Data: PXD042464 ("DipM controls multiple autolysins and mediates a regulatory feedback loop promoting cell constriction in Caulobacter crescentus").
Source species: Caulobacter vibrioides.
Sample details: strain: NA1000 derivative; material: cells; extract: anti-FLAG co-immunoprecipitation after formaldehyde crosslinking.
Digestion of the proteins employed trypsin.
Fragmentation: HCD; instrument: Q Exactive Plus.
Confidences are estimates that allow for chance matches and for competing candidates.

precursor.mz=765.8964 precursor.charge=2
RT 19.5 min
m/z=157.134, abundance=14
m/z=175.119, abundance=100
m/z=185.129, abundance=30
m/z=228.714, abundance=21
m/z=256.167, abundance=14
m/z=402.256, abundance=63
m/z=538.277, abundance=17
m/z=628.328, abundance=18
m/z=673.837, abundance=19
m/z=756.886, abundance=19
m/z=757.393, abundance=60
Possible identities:
- LAAAETALGESDARR - probable, 90%
PTMs: none; Calculated monoisotopic mass: 1529.7798 Da; Matched intensity: 78%; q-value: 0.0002; Organism: Caulobacter vibrioides; Residues the ladder does not order: L1-A2, A4-E5, T6-A7, L8-D12, A13-R14
Fragment ions: 157.134 is a2 | 175.119 is y1 | 185.129 is b2 | 256.167 is b3 | 402.256 is y3 | 538.277 is y10^2 | 628.328 is b7 | 673.837 is y13^2 | 756.886 is prec-18^2